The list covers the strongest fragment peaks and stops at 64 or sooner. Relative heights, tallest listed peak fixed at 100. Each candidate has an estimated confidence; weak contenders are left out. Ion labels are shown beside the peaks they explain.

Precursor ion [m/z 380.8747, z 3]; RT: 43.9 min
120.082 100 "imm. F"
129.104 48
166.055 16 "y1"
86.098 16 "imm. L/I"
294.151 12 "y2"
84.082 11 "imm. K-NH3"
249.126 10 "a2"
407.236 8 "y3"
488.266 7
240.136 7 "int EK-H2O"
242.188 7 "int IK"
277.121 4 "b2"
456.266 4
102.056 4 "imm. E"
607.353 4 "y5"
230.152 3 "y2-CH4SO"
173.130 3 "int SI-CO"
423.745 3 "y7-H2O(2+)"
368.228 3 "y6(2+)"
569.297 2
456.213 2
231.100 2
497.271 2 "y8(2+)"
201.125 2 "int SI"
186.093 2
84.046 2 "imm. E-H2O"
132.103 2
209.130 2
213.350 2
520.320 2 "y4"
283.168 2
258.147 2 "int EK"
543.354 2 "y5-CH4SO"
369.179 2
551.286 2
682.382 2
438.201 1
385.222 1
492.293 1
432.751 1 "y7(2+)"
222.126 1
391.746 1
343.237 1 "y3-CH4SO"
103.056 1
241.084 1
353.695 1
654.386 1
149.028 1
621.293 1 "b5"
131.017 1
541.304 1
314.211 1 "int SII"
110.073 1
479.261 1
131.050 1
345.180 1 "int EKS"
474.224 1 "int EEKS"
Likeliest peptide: FEEKSIIKM(+15.99)
How sure: high, 99%
Elemental formula: C51H85N11O16S
Theoretical neutral mass: 1139.5896 Da
Intensity explained: 70%
Bond coverage: 8 of 8
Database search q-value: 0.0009
Protein's organism: Homo sapiens
Neutral mass: 1139.602 Da
Order not fixed by the main ion series: none

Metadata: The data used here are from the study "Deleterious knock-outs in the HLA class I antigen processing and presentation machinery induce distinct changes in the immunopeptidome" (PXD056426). The origin of the sample is Homo sapiens. The study examines how knocking out single genes of the HLA class I antigen processing and presentation machinery (B2M, TAP1, TAP2, TAPBP, IRF2, PDIA3, ERAP1, GANAB, SPPL3, CANX, CALR) in isogenic HAP1 cells changes the presented immunopeptidome compared with wild type cells. Three biological replicates per clone were immunoprecipitated for HLA-I peptides and measured by DDA and DIA, alongside shotgun proteomics. Recorded for this sample: strain: HAP1; material: cultured cells; extract: HLA class I immunopeptides (W6/32 immunoprecipitation). No digest: the peptides were measured without adding a protease. Which instrument and fragmentation? Q Exactive HF and HCD.